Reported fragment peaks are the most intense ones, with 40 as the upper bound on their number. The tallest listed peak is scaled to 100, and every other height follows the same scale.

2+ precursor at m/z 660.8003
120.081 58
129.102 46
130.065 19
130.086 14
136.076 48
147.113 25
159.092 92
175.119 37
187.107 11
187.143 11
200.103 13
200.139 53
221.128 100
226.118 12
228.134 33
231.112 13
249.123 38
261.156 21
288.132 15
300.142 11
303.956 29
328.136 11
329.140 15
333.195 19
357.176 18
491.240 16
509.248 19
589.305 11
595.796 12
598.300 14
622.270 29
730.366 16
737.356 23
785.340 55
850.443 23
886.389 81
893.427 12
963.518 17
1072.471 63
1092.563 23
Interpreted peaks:
- 221.128: a2
- 159.092: imm. W
- 886.389: y7
- 1072.471: y8
- 120.081: imm. F
- 785.340: y6
- 136.076: imm. Y
- 249.123: b2
- 175.119: y1
- 622.270: y5
- 491.240: y4
- 288.132: internal WT
- 231.112: b2-H2O
Possible peptides:
  TFWTYMMNAR [0.99]
Intensity explained: 55%; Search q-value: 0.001; Observed mass: 1319.586 Da; Cleavage: one end was not made by the enzyme; Order taken from the database: T1-F2, M7-A9

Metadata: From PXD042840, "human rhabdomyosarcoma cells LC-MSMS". The biological material was derived from Homo sapiens. Recorded for this sample: strain: RD cell line; EV-A71 strain H; material: cells; medium: DMEM with 2% FBS; treatment: EV-A71 infection + vehicle (PBS); dose: MOI 0.01; time: 24 h. Protein digestion was performed with trypsin. Instrument = Q Exactive HF; fragmentation = HCD.